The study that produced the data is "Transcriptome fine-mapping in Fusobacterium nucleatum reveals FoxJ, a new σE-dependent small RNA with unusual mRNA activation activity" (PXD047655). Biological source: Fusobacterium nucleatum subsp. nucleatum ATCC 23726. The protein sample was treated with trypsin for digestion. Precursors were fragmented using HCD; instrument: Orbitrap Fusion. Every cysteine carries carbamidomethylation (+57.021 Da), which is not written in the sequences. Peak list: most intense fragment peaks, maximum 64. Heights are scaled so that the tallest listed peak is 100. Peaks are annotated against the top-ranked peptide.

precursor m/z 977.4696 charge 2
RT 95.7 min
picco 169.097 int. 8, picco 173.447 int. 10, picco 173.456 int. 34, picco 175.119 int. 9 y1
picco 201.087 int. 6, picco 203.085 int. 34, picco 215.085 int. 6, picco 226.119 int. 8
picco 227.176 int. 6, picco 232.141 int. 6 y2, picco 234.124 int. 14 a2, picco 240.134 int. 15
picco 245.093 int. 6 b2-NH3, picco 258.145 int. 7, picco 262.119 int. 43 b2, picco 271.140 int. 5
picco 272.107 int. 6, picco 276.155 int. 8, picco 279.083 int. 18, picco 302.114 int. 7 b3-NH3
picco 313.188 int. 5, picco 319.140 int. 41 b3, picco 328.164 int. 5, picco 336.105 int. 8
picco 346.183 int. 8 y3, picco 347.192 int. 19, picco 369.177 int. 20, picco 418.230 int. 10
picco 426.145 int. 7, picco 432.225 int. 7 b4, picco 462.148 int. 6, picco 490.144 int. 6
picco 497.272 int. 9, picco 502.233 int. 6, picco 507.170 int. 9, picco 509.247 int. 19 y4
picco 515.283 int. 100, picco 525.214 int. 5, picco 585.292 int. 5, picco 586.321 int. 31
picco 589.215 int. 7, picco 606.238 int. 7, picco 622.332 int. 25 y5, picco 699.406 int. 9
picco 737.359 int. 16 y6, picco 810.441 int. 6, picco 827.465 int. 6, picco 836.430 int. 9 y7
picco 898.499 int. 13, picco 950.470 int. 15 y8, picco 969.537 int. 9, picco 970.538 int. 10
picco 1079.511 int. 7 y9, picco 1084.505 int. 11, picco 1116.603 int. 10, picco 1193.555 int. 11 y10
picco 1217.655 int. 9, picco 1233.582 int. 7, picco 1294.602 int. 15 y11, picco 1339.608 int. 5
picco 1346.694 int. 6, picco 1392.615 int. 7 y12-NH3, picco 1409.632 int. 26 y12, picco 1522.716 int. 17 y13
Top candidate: NFGLLDTNENVDIYNGR
Probability correct: 50%
Alternatives: NFGILDTNENVDIYNGR, probability 50%
Another precursor seems to contribute: M[Oxidation]MGGNVETFAAQLAPAAEK/2 at m/z 976.47, with 276.155 y2; 279.083 b2; 336.105 b3; 347.192 y3; 418.230 y4; 507.170 b5; 515.283 y5; 586.321 y6; 606.238 b6; 699.406 y7; 827.465 y8; 898.499 y9; 969.537 y10; 1116.603 y11; 1217.655 y12; 1346.694 y13